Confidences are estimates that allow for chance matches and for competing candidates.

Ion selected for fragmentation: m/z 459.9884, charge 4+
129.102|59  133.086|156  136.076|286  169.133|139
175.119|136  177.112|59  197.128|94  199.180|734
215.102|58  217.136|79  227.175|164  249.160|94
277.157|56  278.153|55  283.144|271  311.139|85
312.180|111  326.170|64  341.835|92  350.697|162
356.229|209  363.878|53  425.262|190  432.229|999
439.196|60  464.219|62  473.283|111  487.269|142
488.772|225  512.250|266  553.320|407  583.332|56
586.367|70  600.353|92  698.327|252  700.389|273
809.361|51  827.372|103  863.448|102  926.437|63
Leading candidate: (+43.01)-ALKMIVDPVEPHGEMK (55%); or ALK(+43.01)MIVDPVEPHGEMK (30%)
Localization is not certain.
Source protein: Transcription intermediary factor 1-beta (TRIM28, Q13263); Protein positions: 375-390; Taxon: Homo sapiens
What each peak is (first sequence):
129.102|59[y1-H2O+]  133.086|156[none]  136.076|286[none]  169.133|139[none]
175.119|136[none]  177.112|59[none]  197.128|94[none]  199.180|734[none]
215.102|58[none]  217.136|79[none]  227.175|164[none]  249.160|94[none]
277.157|56[none]  278.153|55[y2+]  283.144|271[none]  311.139|85[none]
312.180|111[none]  326.170|64[int(PVE)]  341.835|92[y9+++]  350.697|162[none]
356.229|209[b3+]  363.878|53[none]  425.262|190[none]  432.229|999[none]
439.196|60[none]  464.219|62[y4+]  473.283|111[none]  487.269|142[b4+]
488.772|225[none]  512.250|266[y9++]  553.320|407[none]  583.332|56[b5-NH3+]
586.367|70[none]  600.353|92[b5+]  698.327|252[y6+]  700.389|273[none]
809.361|51[y7-H2O+]  827.372|103[y7+]  863.448|102[none]  926.437|63[y8+]

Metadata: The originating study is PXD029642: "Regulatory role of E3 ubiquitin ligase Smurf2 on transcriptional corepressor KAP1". This sample is of Homo sapiens origin. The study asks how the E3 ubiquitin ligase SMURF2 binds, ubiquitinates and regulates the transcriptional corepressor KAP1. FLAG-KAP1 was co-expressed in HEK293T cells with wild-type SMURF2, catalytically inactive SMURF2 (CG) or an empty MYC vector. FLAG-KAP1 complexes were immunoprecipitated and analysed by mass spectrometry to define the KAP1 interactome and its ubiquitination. Recorded for this sample: strain: HEK293T; material: cells; genotype: FLAG-KAP1 overexpression. For digestion, trypsin was used. Mass spectrometer: Q Exactive. Fragmentation method: HCD.